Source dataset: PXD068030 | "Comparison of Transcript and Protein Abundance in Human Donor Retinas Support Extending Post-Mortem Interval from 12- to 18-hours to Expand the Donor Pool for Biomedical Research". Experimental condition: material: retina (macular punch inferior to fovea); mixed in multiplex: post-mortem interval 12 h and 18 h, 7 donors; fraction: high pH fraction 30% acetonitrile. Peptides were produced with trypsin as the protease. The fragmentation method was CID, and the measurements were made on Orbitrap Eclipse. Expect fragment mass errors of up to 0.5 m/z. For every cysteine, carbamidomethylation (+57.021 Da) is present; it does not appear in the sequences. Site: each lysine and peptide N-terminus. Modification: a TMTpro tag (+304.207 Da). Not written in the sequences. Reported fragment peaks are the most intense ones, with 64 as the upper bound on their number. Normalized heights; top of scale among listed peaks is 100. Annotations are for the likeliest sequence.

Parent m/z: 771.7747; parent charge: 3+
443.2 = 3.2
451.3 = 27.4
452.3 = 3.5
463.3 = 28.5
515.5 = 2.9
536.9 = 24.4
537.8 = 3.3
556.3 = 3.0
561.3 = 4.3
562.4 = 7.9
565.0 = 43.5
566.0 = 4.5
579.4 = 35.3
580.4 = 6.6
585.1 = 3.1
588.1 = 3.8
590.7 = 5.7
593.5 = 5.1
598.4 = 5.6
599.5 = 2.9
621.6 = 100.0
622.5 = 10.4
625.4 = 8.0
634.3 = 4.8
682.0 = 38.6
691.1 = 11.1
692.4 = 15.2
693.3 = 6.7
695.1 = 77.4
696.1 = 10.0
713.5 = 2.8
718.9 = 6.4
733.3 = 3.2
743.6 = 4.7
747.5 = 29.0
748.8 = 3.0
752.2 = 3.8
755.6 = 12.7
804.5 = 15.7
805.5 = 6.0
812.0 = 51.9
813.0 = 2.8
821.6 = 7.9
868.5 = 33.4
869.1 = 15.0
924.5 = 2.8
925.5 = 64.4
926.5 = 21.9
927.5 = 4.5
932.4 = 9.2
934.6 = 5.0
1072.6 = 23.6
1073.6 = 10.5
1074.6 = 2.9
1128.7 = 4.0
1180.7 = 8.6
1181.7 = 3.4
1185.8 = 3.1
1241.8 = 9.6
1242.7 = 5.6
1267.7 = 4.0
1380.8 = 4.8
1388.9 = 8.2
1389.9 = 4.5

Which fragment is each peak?
451.3: y1 +K
598.4: y2 +F
713.5: y3 +D
925.5: y5 +PD
463.3: y5(2+)
1072.6: y6 +F
536.9: y6(2+)
1185.8: y7 +I
593.5: y7(2+)
755.6: y10(2+) +PQV
804.5: b5
1128.7: b8 +PQV
565.0: b8(2+)
1241.8: b9 +I
621.6: b9(2+)
1388.9: b10 +F
695.1: b10(2+)
743.6: b11(2+) +P
932.4: b14(2+) +DDF
452.3: y1 13C
599.5: y2 13C
805.5: b5 13C
926.5: y5 13C
1073.6: y6 13C
1242.7: b9 13C
1389.9: b10 13C

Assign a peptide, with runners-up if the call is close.
* LDISAPQVIFPDDFK: near certain, 99%